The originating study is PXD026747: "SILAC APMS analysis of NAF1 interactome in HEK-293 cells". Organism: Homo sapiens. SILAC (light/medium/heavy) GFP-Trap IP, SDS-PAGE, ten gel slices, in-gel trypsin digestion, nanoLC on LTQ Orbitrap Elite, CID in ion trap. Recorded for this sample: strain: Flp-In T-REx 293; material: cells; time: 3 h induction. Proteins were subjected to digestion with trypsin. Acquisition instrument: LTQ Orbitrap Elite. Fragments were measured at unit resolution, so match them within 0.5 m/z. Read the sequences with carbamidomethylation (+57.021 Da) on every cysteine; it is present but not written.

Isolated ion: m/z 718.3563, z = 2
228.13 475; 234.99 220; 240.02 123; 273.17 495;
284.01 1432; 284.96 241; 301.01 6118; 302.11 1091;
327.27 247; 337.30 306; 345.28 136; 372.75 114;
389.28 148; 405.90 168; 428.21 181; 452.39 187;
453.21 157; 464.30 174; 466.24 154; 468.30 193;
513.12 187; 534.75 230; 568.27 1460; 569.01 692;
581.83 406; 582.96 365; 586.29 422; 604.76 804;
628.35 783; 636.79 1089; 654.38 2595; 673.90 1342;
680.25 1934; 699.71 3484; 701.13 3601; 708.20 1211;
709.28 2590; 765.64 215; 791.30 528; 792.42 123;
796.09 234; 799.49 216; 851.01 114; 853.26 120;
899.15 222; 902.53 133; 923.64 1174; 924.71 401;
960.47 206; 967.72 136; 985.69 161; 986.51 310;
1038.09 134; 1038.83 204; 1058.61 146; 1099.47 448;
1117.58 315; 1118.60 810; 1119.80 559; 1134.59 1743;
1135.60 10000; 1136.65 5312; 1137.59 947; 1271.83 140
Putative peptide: YHPDK[+4.0251]NPNEGEK[+4.0251], almost certain, 99%
Modifications: a SILAC label on K5 and a SILAC label on K12
Molecular formula: C61H82[2H]8N18O22
Calculated mass: 1434.6979 Da
Mass error: +0.1 ppm
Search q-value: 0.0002
From protein: DnaJ homolog subfamily A member 1 (DNAJA1, P31689)
Protein positions: 33-44
Neutral mass: 1434.698 Da
Peak annotations:
m/z 273.17: a2
m/z 284.01: b2-NH3
m/z 301.01: b2
m/z 337.30: y3
m/z 466.24: y4
m/z 568.27: y10++
m/z 628.35: b5-NH3
m/z 636.79: y11++
m/z 709.28: prec-H2O++
m/z 791.30: y7
m/z 792.42: y7 isotope
m/z 923.64: y8
m/z 924.71: y8 isotope
m/z 1099.47: b9
m/z 1117.58: y10-H2O
m/z 1118.60: y10-NH3
m/z 1135.60: y10
m/z 1136.65: y10 isotope